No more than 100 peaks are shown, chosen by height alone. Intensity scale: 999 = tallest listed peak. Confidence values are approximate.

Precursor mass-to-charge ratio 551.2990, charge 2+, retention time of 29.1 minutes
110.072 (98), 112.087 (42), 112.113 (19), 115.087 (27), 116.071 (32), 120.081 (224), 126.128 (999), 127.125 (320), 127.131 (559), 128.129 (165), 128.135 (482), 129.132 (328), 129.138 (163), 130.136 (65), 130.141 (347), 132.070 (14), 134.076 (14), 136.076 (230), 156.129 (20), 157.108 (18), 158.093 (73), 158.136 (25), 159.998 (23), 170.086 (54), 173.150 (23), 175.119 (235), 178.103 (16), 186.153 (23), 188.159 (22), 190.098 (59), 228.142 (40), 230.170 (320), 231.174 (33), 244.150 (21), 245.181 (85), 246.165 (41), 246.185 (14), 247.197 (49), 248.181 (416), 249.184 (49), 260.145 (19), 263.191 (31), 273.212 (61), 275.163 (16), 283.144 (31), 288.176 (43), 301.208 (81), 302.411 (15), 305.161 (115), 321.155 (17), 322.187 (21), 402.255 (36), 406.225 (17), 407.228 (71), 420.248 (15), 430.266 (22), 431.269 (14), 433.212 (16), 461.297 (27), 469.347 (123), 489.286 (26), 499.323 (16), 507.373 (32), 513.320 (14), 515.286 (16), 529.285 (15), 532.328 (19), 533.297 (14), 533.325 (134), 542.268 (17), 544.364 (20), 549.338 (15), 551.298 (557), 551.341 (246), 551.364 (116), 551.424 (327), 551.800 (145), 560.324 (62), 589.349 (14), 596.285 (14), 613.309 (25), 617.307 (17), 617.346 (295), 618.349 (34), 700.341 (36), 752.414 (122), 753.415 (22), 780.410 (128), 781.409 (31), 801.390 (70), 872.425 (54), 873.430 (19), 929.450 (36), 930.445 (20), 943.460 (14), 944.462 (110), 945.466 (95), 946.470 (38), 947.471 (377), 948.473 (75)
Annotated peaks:
175.119,y1
322.187,y2
542.268,y4
613.309,y5
700.341,y6
801.390,y7
301.208,b1
402.255,b2
489.286,b3
560.324,b4
617.346,b5
780.410,b6
157.108,y1-H2O
158.093,y1-NH3
305.161,y2-NH3
596.285,y5-NH3
273.212,a1
461.297,a3
532.328,a4
589.349,a5
752.414,a6
551.298,p++
112.087,Imm-R-NH3
120.081,Imm-F
136.076,Imm-Y
230.170,whole tag
126.128,reporter
127.125,reporter
127.131,reporter
128.129,reporter
128.135,reporter
129.132,reporter
129.138,reporter
130.136,reporter
130.141,reporter
231.174,whole tag iso1
618.349,b5 iso1
753.415,a6 iso1
781.409,b6 iso1
Proposed peptides: {"[+229.1629]-ATSAGYFR": "99%"}
Precursor error: +1.5 ppm
Explained intensity: 64%
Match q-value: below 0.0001

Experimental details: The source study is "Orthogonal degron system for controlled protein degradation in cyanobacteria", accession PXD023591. The analysed material came from Synechococcus elongatus PCC 7942 = FACHB-805. The digest was prepared with trypsin.